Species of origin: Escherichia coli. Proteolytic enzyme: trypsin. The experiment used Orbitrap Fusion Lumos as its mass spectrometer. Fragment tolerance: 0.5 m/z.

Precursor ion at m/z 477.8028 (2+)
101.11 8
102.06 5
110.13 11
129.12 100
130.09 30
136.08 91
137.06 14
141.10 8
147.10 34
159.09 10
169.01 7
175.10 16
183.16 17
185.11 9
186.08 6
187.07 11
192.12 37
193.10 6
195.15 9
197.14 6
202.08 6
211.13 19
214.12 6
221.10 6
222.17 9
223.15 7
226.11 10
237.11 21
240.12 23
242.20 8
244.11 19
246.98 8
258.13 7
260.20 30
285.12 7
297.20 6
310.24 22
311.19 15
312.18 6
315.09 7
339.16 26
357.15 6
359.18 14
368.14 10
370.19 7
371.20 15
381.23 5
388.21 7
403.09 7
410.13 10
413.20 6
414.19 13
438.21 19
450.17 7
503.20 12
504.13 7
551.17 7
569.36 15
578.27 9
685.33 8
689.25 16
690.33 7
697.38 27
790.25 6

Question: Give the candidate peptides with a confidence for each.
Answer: EKGAPIVIK, probability 99%

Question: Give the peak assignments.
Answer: {"147.10": "y1 +K", "260.20": "y2 +I", "359.18": "y3 +V", "569.36": "y5 +PI", "285.12": "y5 2+", "697.38": "y7 +GA", "413.20": "y8 2+ +K", "258.13": "b2 +EK", "315.09": "b3 +G", "129.12": "y1-H2O", "240.12": "b2-H2O", "297.20": "b3-H2O", "368.14": "b4-H2O", "578.27": "b6-H2O"}

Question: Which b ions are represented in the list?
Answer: b2 and b3.

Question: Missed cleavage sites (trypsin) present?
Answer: missed=1; after K2.

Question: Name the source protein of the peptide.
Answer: Phosphoribosylamine--glycine ligase (purD, Q8X612), residues 137 to 145.